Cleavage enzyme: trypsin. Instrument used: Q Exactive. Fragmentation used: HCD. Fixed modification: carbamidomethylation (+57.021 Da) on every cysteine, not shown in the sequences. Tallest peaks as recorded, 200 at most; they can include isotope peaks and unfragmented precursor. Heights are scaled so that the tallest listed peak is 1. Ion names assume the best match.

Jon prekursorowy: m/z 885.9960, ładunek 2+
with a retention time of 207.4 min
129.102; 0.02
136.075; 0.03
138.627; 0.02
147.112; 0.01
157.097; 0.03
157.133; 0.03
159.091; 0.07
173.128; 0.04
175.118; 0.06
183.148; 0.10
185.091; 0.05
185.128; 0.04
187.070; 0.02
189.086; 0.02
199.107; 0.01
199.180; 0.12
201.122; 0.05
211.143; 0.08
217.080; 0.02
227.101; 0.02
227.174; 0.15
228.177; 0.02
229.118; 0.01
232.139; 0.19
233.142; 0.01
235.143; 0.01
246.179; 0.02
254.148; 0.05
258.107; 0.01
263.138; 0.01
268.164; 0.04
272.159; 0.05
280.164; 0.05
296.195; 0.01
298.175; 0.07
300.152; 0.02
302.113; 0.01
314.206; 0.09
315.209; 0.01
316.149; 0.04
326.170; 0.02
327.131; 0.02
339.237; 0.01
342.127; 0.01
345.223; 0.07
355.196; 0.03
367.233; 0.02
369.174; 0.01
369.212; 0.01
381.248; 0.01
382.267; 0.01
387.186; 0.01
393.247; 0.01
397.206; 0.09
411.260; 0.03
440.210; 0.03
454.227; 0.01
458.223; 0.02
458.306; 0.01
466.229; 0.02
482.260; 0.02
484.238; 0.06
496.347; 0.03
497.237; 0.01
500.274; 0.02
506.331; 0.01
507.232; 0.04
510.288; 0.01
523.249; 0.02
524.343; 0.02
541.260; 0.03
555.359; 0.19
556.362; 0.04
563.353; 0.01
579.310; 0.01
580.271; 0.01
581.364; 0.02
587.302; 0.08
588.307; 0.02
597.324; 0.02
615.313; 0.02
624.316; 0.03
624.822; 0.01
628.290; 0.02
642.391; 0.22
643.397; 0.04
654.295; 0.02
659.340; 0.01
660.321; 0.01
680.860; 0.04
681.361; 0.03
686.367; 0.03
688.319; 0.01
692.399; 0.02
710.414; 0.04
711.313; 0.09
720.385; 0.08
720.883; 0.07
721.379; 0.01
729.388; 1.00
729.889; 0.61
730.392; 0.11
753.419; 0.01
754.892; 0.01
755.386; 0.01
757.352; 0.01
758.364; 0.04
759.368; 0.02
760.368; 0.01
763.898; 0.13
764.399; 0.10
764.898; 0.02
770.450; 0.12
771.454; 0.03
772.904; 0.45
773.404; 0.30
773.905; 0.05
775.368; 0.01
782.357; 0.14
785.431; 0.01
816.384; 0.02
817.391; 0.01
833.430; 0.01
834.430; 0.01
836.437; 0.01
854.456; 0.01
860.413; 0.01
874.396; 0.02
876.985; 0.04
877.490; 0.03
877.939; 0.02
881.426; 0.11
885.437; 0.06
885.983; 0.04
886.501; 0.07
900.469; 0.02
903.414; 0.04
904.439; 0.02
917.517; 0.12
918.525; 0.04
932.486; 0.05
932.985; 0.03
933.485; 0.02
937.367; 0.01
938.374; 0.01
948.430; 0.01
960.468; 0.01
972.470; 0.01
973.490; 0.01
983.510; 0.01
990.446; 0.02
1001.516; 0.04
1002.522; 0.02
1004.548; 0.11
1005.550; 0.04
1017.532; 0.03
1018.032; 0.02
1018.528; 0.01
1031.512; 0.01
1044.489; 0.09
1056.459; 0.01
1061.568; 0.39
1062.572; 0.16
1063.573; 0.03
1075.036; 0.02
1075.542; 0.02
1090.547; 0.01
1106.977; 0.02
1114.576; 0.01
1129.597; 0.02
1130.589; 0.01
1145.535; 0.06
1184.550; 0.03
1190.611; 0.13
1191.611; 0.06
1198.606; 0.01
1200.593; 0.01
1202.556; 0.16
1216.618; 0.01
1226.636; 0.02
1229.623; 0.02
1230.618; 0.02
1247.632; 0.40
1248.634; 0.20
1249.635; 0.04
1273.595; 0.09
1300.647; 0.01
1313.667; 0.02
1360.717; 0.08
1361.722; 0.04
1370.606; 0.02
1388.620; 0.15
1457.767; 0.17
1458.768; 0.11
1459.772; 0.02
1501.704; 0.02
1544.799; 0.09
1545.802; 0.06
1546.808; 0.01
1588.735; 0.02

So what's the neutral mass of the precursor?
First m/z − 1.00728, then × 2: 1769.977 Da.

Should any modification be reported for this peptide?
No, nothing to report.

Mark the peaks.
175.118 y1+
232.139 y2+
345.223 y3+
458.306 y4+
555.359 y5+
642.391 y6+
770.450 y7+
917.517 y8+
1004.548 y9+
1061.568 y10+
1190.611 y11+
1247.632 y12+
624.316 y12++
1360.717 y13+
680.860 y13++
1457.767 y14+
729.388 y14++
1544.799 y15+
772.904 y15++
227.174 b2+
314.206 b3+
411.260 b4+
524.343 b5+
581.364 b6+
854.456 b9+
1216.618 b12+
1313.667 b13+
753.419 y7-NH3+
587.302 y11-NH3++
1229.623 y12-H2O+
615.313 y12-H2O++
720.385 y14-H2O++
763.898 y15-H2O++
296.195 b3-H2O+
393.247 b4-H2O+
506.331 b5-H2O+
563.353 b6-H2O+
692.399 b7-H2O+
983.510 b10-H2O+
1198.606 b12-H2O+
199.180 a2+
496.347 a5+
876.985 p-H2O++
885.983 p++
157.097 int SP-CO
173.128 int LS-CO
183.148 int PL-CO
185.091 int SP
187.070 int GE
201.122 int LS
211.143 int PL
268.164 int PLG
280.164 int LSP-H2O
298.175 int LSP
300.152 int LGE
355.196 int SPLG
381.248 int PLLG
397.206 int PLGE
454.227 int PLGEG
541.260 int PLGEGS
228.177 b2+ isotope
233.142 y2+ isotope
315.209 b3+ isotope
556.362 y5+ isotope
624.822 y12++ isotope
643.397 y6+ isotope
681.361 y13++ isotope
720.883 y14-H2O++ isotope
721.379 y14-H2O++ 2nd isotope
729.889 y14++ isotope
730.392 y14++ 2nd isotope
764.399 y15-H2O++ isotope
764.898 y15-H2O++ 2nd isotope
771.454 y7+ isotope
773.404 y15++ isotope
773.905 y15++ 2nd isotope
877.490 p-H2O++ isotope
918.525 y8+ isotope
1005.550 y9+ isotope
1062.572 y10+ isotope
1063.573 y10+ 2nd isotope
1191.611 y11+ isotope
1230.618 y12-H2O+ isotope
1248.634 y12+ isotope
1249.635 y12+ 2nd isotope
1361.722 y13+ isotope
1458.768 y14+ isotope
1459.772 y14+ 2nd isotope
1545.802 y15+ isotope
1546.808 y15+ 2nd isotope

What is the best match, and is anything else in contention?
LLSPLGEGSFQSPLLGR 90%
Further peaks fit a co-eluting peptide: ALSIDAGTYVAGFSNMR, 2+, precursor 886.93. Ions: b2+ 185.128, b3+ 272.159, y4+ 507.232, y5+ 654.295, y7+ 782.357, y8+ 881.426, y9+ 1044.489, y10+ 1145.535, y11+ 1202.556, y12+ 1273.595, y13+ 1388.620, y14+ 1501.704, y15+ 1588.735